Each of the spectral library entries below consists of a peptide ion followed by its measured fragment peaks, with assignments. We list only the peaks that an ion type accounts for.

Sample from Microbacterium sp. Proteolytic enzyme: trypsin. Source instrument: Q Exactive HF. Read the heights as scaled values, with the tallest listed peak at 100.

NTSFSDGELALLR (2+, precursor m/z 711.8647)
-----
120.081 (38) "imm. F"
158.092 (2) "y1-NH3"
161.092 (2) "int(TS-CO)"
171.076 (34) "int(TS-H2O)"
175.119 (33) "y1"
188.103 (53) "a2"
189.087 (2) "int(TS)"
198.088 (14) "b2-H2O"
199.071 (12) "b2-NH3"
203.065 (2) "int(SD)"
207.113 (24) "int(SF-CO)"
216.098 (90) "b2"
227.175 (1) "int(LL)"
235.107 (8) "int(SF)"
271.176 (2) "y2-NH3"
285.119 (34) "b3-H2O"
286.103 (2) "b3-NH3"
288.202 (14) "y2"
303.130 (6) "b3"
322.139 (2) "int(SFS)"
371.191 (2) "int(GELA)"
401.287 (10) "y3"
432.186 (5) "b4-H2O"
472.324 (16) "y4"
585.409 (19) "y5"
714.453 (5) "y6"
771.472 (58) "y7"
886.499 (36) "y8"
955.520 (6) "y9-H2O"
973.531 (100) "y9"
1102.588 (5) "y10-H2O"
1120.600 (64) "y10"
1189.620 (7) "y11-H2O"
1207.633 (72) "y11"
-----
Confidence: 0.99